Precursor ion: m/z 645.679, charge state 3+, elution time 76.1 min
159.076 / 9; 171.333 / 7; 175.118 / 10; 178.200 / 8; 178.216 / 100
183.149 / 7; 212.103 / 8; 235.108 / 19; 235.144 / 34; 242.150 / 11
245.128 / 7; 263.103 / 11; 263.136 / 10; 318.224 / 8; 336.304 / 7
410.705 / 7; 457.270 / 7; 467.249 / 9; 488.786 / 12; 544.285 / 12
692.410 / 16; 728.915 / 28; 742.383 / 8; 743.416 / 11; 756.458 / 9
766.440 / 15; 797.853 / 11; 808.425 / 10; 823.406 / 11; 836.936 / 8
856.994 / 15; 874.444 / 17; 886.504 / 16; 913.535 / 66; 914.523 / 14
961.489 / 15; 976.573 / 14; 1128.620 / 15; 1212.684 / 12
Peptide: YVDTPFGK[+114.0429]PSDALILGK (confidence 90%)
Mods: a diglycine remnant of ubiquitin on K8
Theoretical neutral mass: 1934.0149 Da
Matched intensity: 30%
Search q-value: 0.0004
From protein: S-methyl-5'-thioadenosine phosphorylase (MTAP, Q13126)
Measured neutral mass: 1934.015 Da
Residues whose order the peaks leave open: Y1-V2, D3-T4, P5-F6, G7-K8, P9-K17
Marked peaks: 235.144 is a_2; 245.128 is b_2-H2O; 263.136 is b_2; 457.270 is y_9²⁺; 544.285 is int. PFGK[+114.0429]; 728.915 is y_13²⁺; 836.936 is y_15²⁺; 913.535 is y_9; 1212.684 is y_11

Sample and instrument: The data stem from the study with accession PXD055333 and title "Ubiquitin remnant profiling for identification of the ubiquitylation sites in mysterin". Sample organism: Homo sapiens. Conditions of this sample: strain: HEK293T; material: cells; genotype: mysterin RING finger mutant (H4014N) overexpression; extract: K-ε-GG ubiquitin remnant peptide enrichment. Digestion of the proteins employed trypsin. Measured on Orbitrap Fusion Lumos (HCD).